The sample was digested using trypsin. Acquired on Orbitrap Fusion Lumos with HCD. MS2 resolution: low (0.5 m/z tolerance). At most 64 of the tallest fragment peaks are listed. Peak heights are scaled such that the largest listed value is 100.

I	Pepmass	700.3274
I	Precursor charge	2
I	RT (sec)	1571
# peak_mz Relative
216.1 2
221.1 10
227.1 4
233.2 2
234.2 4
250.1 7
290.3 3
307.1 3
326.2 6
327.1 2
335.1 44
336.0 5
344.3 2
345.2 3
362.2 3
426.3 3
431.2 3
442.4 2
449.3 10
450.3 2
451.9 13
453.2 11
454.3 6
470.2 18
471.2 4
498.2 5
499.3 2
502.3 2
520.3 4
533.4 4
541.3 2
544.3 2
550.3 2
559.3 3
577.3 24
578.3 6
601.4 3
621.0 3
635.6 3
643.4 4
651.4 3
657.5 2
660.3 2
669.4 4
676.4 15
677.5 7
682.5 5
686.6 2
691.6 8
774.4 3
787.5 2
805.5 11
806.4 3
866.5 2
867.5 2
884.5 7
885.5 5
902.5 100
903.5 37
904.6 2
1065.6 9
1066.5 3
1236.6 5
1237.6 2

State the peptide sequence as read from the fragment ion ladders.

Taking the precursor at m/z 700.3274 with its charge of 2+, we get a neutral mass of 1398.640 Da.

Start at 19.018 (water plus a proton) and follow the y series from the C-terminus:
y2 234.2: +215.2 = a gap (could be K/Q + S, or N + T, in either order)
y3 362.2: +128.0 = K/Q
y4 449.3: +87.1 = S
y5 520.3: +71.0 = A
y6 577.3: +57.0 = G
y7 676.4: +99.1 = V
y8 805.5: +129.1 = E
y9 902.5: +97.0 = P
y10 1065.6: +163.1 = Y
From the last y ion to the intact peptide (MH+): 334.0 = a gap (residues unknown)

Take a proton (1.007) as the start and read the b series from the N-terminus:
b2 221.1: +220.1 = a gap (could be G + Y, in either order)
b3 335.1: +114.0 = N
b4 498.2: +163.1 = Y

Partial sequence: (220.1 Da)NYPEVGAS(K/Q)(215.2 Da).

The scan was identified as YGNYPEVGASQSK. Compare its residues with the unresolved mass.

YG weighs 220.085, for the gap of 220.1.
SK weighs 215.127, for the gap of 215.2.
Peptide mass: 1398.642 Da (calculated).

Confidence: 99%
Assigned peaks: y9+ (902.5), b3+ (335.1), y9+ isotope (903.5), y6+ (577.3), a4+ (470.2), y7+ (676.4), y9++ (451.9), y8+ (805.5), b2+ (221.1), y4+ (449.3), y10+ (1065.6), y9-H2O+ (884.5), y7+ isotope (677.5), b4+ (498.2), y5+ (520.3), y2+ (234.2), y10++ (533.4), y4-H2O+ (431.2), a3+ (307.1), y10+ isotope (1066.5), y3-NH3+ (345.2), y3+ (362.2), y6-H2O+ (559.3), y8-H2O+ (787.5), y3-H2O+ (344.3), y4+ isotope (450.3), y5-H2O+ (502.3), y2-H2O+ (216.1), b4+ isotope (499.3)